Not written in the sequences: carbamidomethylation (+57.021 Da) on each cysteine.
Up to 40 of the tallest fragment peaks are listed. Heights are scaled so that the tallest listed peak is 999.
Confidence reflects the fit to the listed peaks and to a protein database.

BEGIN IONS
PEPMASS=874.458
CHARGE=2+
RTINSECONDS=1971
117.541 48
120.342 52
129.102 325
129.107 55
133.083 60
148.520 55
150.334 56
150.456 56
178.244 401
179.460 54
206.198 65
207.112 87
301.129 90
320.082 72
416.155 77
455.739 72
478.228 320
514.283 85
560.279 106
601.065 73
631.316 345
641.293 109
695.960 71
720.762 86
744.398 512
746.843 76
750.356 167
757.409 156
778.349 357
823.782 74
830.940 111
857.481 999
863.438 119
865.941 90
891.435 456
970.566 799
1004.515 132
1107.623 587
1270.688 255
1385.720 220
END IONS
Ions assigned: 207.112 -> a2+, 301.129 -> internal YH, 416.155 -> internal DYH, 478.228 -> b4+, 560.279 -> y5+, 631.316 -> y6+, 641.293 -> b5+, 744.398 -> y7+, 750.356 -> a6+, 757.409 -> y13++, 778.349 -> b6+, 830.940 -> y14++, 857.481 -> y8+, 863.438 -> a7+, 865.941 -> precursor-NH3++, 891.435 -> b7+, 970.566 -> y9+, 1004.515 -> b8+, 1107.623 -> y10+, 1270.688 -> y11+, 1385.720 -> y12+
First choice: SFKDYHIILASNSPR (0.99)
Theoretical neutral mass: 1746.9053 Da
Intensity explained: 77%
Backbone bonds with an ion: 10 of 14
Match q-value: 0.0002
From protein: dTTP/UTP pyrophosphatase (maf, A0A2M8TJF2)
Protein positions: 2-16
Protein's organism: Prevotella intermedia
Residues whose order the peaks leave open: S11-R15

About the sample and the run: Organism of origin: Prevotella intermedia ATCC 25611 = DSM 20706. The sample: strain: ATCC 25611; medium: brain-heart infusion and tryptic soy broth with hemin, vitamin K and cysteine; time: 24 h growth. Proteolytic enzyme: trypsin. Instrument: Orbitrap Fusion Lumos, HCD.